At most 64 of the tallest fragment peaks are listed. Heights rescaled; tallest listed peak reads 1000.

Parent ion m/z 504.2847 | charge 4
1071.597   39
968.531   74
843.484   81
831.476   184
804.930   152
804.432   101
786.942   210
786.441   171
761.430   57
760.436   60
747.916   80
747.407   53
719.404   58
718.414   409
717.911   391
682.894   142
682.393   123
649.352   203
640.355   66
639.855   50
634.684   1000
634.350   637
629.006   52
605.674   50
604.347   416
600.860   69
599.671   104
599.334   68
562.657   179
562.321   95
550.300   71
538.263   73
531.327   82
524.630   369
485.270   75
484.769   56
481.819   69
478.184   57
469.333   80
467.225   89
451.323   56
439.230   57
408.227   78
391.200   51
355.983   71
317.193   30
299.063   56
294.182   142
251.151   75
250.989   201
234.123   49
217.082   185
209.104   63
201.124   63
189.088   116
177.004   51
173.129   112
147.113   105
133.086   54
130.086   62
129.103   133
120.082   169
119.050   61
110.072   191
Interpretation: LSELHAYILRVDPVNFK
Confidence in the match: 0.99
Other possibilities: none
PTMs: none; Chemical formula: C94H148N24O25; Protein: Hemoglobin subunit zeta (HBZ, P02008); Location: 84-100; Residues the ladder does not order: I8-D12, P13-V14
Peak labels:
634.684  y16+++ isotope
634.350  y16+++
604.347  y5
718.414  y12++ isotope
717.911  y12++
524.630  y13+++
786.942  y13++ isotope
110.072  immonium H
562.657  y14+++ isotope
786.441  y13++
120.082  immonium F
294.182  y2
682.894  y11++ isotope
129.103  y1-H2O
682.393  y11++
173.129  a2
147.113  y1
562.321  y14+++
467.225  int(SELH)
408.227  y3
600.860  y10++
201.124  b2
130.086  y1-NH3
391.200  y3-NH3

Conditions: Organism: Homo sapiens. Proteins were subjected to digestion with trypsin. The experiment used HCD for fragmentation.